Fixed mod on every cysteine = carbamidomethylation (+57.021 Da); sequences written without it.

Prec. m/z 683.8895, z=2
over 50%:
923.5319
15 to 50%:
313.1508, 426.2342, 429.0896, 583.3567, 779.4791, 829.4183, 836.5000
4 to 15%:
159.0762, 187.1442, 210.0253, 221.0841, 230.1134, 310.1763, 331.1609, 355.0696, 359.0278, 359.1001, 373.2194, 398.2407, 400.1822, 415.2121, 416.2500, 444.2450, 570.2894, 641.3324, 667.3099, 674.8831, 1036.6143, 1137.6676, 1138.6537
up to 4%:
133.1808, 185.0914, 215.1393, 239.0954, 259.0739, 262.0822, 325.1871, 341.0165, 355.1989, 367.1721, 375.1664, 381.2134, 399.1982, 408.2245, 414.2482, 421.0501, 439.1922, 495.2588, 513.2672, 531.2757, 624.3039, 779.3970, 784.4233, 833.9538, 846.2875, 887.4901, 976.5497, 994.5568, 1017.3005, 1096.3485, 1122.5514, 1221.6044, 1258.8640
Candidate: TGATISGPVPLPTR - 99%
Matched intensity: 67%
Bond coverage: 8 of 13
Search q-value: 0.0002
Protein match: Small ribosomal subunit protein uS10 (rpsJ, Q3ZZM5)
Species: Dehalococcoides mccartyi
Neutral mass: 1365.764 Da
Order taken from the database: T1-G2, P8-V9, P10-L11, P12-R14
Peak assignments: 373.22 y3 | 583.36 y5 | 779.48 y7 | 836.50 y8 | 923.53 y9 | 1036.61 y10 | 1137.67 y11 | 159.08 b2 | 230.11 b3 | 331.16 b4 | 444.25 b5 | 531.28 b6 | 784.42 b9 | 994.56 b11 | 313.15 b4-H2O | 426.23 b5-H2O | 513.27 b6-H2O | 570.29 b7-H2O | 976.55 b11-H2O | 416.25 a5 | 674.88 precursor-H2O++ | 187.14 internal-TI-CO | 215.14 internal-TI | 355.20 internal-ISGP

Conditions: The sample comes from Dehalococcoides mccartyi CBDB1. Experimental condition: strain: CBDB1; material: cells; medium: carbonate-buffered synthetic medium with acetate, hydrogen and 1,2,3-trichlorobenzene. Protease used: trypsin.